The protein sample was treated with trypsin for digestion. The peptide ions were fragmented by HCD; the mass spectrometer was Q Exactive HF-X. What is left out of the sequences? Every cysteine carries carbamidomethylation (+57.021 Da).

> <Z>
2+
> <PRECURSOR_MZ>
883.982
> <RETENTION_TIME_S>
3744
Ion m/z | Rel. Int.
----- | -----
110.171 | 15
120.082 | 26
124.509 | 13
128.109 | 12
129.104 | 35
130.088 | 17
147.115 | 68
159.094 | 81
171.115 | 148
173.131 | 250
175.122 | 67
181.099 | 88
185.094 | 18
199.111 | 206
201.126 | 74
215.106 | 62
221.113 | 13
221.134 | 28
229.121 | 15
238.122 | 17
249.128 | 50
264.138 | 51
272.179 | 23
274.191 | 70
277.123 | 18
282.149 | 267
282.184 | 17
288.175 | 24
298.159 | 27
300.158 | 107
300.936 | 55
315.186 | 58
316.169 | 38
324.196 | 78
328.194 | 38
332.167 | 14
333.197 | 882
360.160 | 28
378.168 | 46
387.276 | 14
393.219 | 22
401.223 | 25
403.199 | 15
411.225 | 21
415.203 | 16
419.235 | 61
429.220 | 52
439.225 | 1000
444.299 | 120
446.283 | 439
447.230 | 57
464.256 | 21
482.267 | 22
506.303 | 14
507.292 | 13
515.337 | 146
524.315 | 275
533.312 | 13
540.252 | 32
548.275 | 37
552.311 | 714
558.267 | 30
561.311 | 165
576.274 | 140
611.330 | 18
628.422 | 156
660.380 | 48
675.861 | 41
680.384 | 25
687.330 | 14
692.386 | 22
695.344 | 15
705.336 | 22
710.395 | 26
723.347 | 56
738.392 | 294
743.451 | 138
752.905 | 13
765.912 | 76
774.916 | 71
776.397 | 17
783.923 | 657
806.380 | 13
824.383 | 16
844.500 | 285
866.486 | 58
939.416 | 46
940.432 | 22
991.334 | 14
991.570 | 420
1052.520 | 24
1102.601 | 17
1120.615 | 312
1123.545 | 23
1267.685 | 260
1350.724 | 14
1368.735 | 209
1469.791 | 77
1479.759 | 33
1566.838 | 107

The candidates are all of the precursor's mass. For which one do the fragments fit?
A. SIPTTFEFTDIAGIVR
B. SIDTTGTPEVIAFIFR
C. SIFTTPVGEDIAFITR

Chosen: A (SIPTTFEFTDIAGIVR). b and y ions matched in the spectrum: 17 for A, 6 for B and 5 for C.

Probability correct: 99%
Interpreted peaks:
783.923 y14++
991.570 y9
1120.615 y10
844.500 y8
282.149 int PTT-H2O
1267.685 y11
173.131 a2
1368.735 y12
628.422 y6
515.337 y5
576.274 int PTTFE
743.451 y7
444.299 y4
300.158 int PTT
1566.838 y14
1469.791 y13
201.126 b2
774.916 y14-H2O++
274.191 y2
175.122 y1
447.230 int PTTF
723.347 int PTTFEF
378.168 int TFE
675.861 y12-H2O++
360.160 int TFE-H2O
120.082 immonium F
482.267 b5-H2O
776.397 b7
1102.601 y10-H2O
387.276 y3
1350.724 y12-H2O